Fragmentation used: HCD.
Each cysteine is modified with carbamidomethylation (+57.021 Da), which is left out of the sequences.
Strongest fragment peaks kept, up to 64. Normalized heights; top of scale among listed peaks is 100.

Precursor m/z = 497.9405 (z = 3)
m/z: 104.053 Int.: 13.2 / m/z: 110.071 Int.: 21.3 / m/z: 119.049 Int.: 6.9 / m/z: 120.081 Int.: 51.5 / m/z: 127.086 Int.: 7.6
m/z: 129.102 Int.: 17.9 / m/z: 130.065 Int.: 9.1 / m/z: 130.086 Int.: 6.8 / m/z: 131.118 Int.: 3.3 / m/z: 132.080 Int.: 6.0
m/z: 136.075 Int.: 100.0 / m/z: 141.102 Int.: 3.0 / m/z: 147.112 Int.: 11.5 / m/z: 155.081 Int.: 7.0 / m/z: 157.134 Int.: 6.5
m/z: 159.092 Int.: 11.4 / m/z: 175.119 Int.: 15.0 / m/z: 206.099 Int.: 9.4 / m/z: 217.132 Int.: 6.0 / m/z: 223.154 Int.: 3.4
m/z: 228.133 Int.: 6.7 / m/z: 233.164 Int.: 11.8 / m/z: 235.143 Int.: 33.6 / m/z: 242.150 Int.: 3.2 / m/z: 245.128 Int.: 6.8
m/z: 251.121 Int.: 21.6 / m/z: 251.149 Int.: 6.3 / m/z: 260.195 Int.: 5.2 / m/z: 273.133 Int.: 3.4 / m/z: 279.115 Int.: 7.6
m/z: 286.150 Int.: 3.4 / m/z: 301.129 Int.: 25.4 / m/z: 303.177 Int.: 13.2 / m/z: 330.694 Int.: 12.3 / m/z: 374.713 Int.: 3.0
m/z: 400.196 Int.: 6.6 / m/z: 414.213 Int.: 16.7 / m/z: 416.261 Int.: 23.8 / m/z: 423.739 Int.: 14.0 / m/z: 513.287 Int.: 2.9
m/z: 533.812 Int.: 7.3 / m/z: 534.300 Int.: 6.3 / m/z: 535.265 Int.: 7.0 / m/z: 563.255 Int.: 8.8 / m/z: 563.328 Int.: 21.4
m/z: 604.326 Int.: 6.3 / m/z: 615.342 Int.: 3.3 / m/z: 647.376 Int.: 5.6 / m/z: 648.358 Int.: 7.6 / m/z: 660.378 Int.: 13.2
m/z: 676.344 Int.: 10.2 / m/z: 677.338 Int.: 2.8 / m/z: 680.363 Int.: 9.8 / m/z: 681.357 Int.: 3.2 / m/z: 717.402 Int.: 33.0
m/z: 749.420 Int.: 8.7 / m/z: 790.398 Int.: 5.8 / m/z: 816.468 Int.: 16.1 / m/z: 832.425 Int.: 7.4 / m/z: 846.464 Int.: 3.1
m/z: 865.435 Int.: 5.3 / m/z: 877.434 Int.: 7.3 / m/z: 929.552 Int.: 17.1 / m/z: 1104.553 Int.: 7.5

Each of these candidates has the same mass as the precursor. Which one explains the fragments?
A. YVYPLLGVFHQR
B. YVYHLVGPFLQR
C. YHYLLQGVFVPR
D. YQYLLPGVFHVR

The answer is B. Count of matched b and y ions: 5 for A, 14 for B, 2 for C and 2 for D.

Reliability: 99%
Fragment assignments: immonium H = 110.071 | immonium F = 120.081 | GP-CO internal = 127.086 | immonium Y = 136.075 | GP internal = 155.081 | y1 = 175.119 | HL-CO internal = 223.154 | a2 = 235.143 | LQ internal = 242.150 | b2-H2O = 245.128 | HL internal = 251.149 | YH-CO internal = 273.133 | y2-NH3 = 286.150 | YH internal = 301.129 | y2 = 303.177 | y5²⁺ = 330.694 | VYH internal = 400.196 | YHL internal = 414.213 | y3 = 416.261 | y9²⁺ = 533.812 | a4 = 535.265 | b4 = 563.255 | y4 = 563.328 | y10²⁺ = 615.342 | y5 = 660.378 | b5 = 676.344 | y6 = 717.402 | y7 = 816.468 | b7 = 832.425 | y8 = 929.552